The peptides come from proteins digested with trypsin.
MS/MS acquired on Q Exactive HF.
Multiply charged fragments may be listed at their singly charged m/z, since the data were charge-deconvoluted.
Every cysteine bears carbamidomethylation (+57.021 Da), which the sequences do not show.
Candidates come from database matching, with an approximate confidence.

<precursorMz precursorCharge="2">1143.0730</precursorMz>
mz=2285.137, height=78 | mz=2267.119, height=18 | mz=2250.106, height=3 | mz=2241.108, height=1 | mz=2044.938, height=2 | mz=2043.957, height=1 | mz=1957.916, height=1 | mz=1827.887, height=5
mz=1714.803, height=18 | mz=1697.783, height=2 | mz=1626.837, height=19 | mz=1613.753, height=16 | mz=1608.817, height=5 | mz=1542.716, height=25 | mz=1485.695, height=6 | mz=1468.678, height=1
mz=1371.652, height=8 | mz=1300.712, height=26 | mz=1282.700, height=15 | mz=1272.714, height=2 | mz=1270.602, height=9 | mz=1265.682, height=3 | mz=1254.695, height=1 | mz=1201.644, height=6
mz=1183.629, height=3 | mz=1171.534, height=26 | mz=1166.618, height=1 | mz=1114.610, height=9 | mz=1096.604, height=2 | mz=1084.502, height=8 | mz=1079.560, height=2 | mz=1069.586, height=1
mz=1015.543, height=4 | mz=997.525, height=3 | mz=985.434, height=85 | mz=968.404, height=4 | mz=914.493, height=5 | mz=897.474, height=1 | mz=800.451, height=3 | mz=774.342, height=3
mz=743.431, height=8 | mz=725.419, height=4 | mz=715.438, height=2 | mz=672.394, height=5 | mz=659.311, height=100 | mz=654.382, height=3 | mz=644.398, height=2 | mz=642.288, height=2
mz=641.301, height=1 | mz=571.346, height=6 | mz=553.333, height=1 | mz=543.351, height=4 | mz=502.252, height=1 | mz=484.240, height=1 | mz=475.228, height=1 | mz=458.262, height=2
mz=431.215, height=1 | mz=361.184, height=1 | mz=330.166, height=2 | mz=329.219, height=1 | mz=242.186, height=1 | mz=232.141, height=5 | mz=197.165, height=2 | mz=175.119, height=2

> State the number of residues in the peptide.
22 residues long.

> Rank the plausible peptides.
KLSELTAGNTVSVPNDPSNEGR, 99%

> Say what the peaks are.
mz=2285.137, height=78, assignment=p | mz=2267.119, height=18, assignment=unassigned | mz=2250.106, height=3, assignment=unassigned | mz=2241.108, height=1, assignment=unassigned | mz=2044.938, height=2, assignment=unassigned | mz=2043.957, height=1, assignment=y20 | mz=1957.916, height=1, assignment=unassigned | mz=1827.887, height=5, assignment=y18
mz=1714.803, height=18, assignment=y17 | mz=1697.783, height=2, assignment=y17-NH3 | mz=1626.837, height=19, assignment=b16 | mz=1613.753, height=16, assignment=y16 | mz=1608.817, height=5, assignment=b16-H2O | mz=1542.716, height=25, assignment=y15 | mz=1485.695, height=6, assignment=y14 | mz=1468.678, height=1, assignment=y14-NH3
mz=1371.652, height=8, assignment=y13 | mz=1300.712, height=26, assignment=b13 | mz=1282.700, height=15, assignment=b13-H2O | mz=1272.714, height=2, assignment=a13 | mz=1270.602, height=9, assignment=y12 | mz=1265.682, height=3, assignment=unassigned | mz=1254.695, height=1, assignment=unassigned | mz=1201.644, height=6, assignment=b12
mz=1183.629, height=3, assignment=b12-H2O | mz=1171.534, height=26, assignment=y11 | mz=1166.618, height=1, assignment=unassigned | mz=1114.610, height=9, assignment=b11 | mz=1096.604, height=2, assignment=b11-H2O | mz=1084.502, height=8, assignment=y10 | mz=1079.560, height=2, assignment=unassigned | mz=1069.586, height=1, assignment=unassigned
mz=1015.543, height=4, assignment=b10 | mz=997.525, height=3, assignment=b10-H2O | mz=985.434, height=85, assignment=y9 | mz=968.404, height=4, assignment=y9-NH3 | mz=914.493, height=5, assignment=b9 | mz=897.474, height=1, assignment=b9-NH3 | mz=800.451, height=3, assignment=b8 | mz=774.342, height=3, assignment=y7
mz=743.431, height=8, assignment=b7 | mz=725.419, height=4, assignment=b7-H2O | mz=715.438, height=2, assignment=a7 | mz=672.394, height=5, assignment=b6 | mz=659.311, height=100, assignment=y6 | mz=654.382, height=3, assignment=b6-H2O | mz=644.398, height=2, assignment=a6 | mz=642.288, height=2, assignment=y6-NH3
mz=641.301, height=1, assignment=y6-H2O | mz=571.346, height=6, assignment=b5 | mz=553.333, height=1, assignment=b5-H2O | mz=543.351, height=4, assignment=a5 | mz=502.252, height=1, assignment=unassigned | mz=484.240, height=1, assignment=unassigned | mz=475.228, height=1, assignment=y4 | mz=458.262, height=2, assignment=b4
mz=431.215, height=1, assignment=SELT internal | mz=361.184, height=1, assignment=y3 | mz=330.166, height=2, assignment=LSE internal | mz=329.219, height=1, assignment=b3 | mz=242.186, height=1, assignment=b2 | mz=232.141, height=5, assignment=y2 | mz=197.165, height=2, assignment=unassigned | mz=175.119, height=2, assignment=y1